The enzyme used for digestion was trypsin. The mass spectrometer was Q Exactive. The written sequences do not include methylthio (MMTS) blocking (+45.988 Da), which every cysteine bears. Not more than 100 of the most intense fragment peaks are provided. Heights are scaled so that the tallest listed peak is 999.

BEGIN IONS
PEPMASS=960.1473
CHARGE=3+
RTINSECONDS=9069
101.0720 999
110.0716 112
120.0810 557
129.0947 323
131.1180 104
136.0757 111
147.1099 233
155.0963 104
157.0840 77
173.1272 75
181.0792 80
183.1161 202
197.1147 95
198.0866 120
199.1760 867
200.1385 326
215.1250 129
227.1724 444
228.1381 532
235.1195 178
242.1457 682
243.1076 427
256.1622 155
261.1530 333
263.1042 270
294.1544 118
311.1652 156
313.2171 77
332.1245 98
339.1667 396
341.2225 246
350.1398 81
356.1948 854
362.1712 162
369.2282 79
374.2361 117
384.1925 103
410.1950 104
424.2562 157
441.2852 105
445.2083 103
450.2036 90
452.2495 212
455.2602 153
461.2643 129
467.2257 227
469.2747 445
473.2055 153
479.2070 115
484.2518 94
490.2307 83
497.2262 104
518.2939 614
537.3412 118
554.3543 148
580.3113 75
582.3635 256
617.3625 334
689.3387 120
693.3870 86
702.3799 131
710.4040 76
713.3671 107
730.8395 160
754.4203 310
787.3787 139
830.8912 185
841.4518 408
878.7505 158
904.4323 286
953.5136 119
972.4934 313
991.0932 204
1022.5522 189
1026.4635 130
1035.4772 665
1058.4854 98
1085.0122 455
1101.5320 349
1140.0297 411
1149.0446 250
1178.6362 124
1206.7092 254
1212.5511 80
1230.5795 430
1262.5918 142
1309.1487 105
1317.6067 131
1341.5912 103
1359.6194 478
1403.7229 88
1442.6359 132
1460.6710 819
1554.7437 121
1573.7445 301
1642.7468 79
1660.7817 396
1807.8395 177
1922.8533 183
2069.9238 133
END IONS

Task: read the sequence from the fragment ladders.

In neutral form, the 3+ precursor at m/z 960.1473 has a mass of 2877.420 Da.

Stepping through the y ions from the C-terminus, beginning from water plus a proton (19.018):
y1 147.1099: +128.0921 = K
y2 261.1530: +114.0431 = N
y3 374.2361: +113.0831 = L/I
y4 461.2643: +87.0282 = S
y5 518.2939: +57.0296 = G
y6 617.3625: +99.0686 = V
y7 754.4203: +137.0578 = H
y8 841.4518: +87.0315 = S
y9 972.4934: +131.0416 = M
y10 1101.5320: +129.0386 = E
y11 1230.5795: +129.0475 = E
y12 1359.6194: +129.0399 = E
y13 1460.6710: +101.0516 = T
y14 1573.7445: +113.0735 = L/I
y15 1660.7817: +87.0372 = S
y16 1807.8395: +147.0578 = F
y17 1922.8533: +115.0138 = D
y18 2069.9238: +147.0705 = F
From the final y ion to the whole peptide (MH+): 808.50 = a gap, left open

b series, N-terminal residue first, counted from a proton (1.007):
b2 227.1724: +226.1651 = maybe L/I + L/I
b4 469.2747: +242.1023 = perhaps N + Q (order unknown)
b5 582.3635: +113.0888 = L/I

The complement of y 2069.9238 lies 227.15 from b 582.3635: perhaps A + R, or K + V (order unknown)

These singly charged ions give only part of the sequence: <gap 226.1651><gap 242.1023>L<gap 227.15>FDFSLTEEEMSHVGSLNK. Each L may be isoleucine.

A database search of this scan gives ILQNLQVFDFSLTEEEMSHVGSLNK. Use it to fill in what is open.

IL weighs 226.168, for the gap of 226.1651.
QN weighs 242.102, for the gap of 242.1023.
QV weighs 227.127, for the gap of 227.15.
Its calculated mass is 2877.422 Da, and the precursor gives 2877.420.

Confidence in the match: secure, 99%
Ions assigned:
mz,ion
147.1099,y1 +K
261.1530,y2 +N
374.2361,y3 +L
461.2643,y4 +S
518.2939,y5 +G
617.3625,y6 +V
754.4203,y7 +H
841.4518,y8 +S
972.4934,y9 +M
1101.5320,y10 +E
1230.5795,y11 +E
1359.6194,y12 +E
1460.6710,y13 +T
730.8395,y13++
1573.7445,y14 +L
787.3787,y14++
1660.7817,y15 +S
830.8912,y15++
1807.8395,y16 +F
904.4323,y16++
1922.8533,y17 +D
2069.9238,y18 +F
1035.4772,y18++
1085.0122,y19++ +V
1149.0446,y20++ +Q
1262.5918,y22++ +NL
227.1724,b2 +IL
469.2747,b4 +QN
582.3635,b5 +L
1212.5511,y11-H2O
1341.5912,y12-H2O
1442.6359,y13-H2O
1642.7468,y15-H2O
1026.4635,y18-H2O++
1140.0297,y20-H2O++
1317.6067,y23-H2O++
452.2495,b4-NH3
693.3870,b6-NH3
243.1076,int. QN
263.1042,int. FD
294.1544,int. HVG
356.1948,int. LQN
362.1712,int. VFD
455.2602,int. NLQV
484.2518,int. QNLQ
490.2307,int. QVFD
101.0720,imm(Q)
110.0716,imm(H)
120.0810,imm(F)